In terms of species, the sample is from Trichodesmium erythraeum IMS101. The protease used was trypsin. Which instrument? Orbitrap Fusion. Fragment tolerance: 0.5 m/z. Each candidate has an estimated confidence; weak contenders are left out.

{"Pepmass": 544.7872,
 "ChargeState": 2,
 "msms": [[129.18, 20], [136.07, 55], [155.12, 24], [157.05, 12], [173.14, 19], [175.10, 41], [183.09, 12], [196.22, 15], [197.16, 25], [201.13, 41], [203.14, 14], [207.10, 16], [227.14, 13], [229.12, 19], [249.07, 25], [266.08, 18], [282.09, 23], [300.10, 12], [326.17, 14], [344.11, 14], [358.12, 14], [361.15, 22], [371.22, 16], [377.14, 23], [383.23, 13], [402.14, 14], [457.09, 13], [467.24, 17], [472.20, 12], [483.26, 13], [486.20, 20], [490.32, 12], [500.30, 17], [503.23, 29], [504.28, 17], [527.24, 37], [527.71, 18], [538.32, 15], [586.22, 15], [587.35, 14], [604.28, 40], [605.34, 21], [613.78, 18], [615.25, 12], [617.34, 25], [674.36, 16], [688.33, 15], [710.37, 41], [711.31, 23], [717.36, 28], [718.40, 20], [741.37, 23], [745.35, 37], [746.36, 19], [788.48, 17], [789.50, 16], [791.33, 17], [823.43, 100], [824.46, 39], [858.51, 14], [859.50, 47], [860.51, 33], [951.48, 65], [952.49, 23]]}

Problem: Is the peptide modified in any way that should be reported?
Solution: No modification to report.

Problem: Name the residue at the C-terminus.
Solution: R = arginine.

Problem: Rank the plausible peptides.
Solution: HQLGYALMR (confident)

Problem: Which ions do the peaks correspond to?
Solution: 175.10 y1; 490.32 y4; 710.37 y6; 823.43 y7; 951.48 y8; 266.08 b2; 157.05 y1-H2O; 249.07 b2-NH3; 361.15 b3-H2O; 136.07 Imm-Y; 711.31 y6 M+1; 824.46 y7 M+1; 952.49 y8 M+1

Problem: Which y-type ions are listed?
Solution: y1, y4, y6, y7 and y8.

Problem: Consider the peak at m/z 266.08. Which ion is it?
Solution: Ion b2 is the peak at m/z 266.08: the first 2 residues (HQ), charge 1+.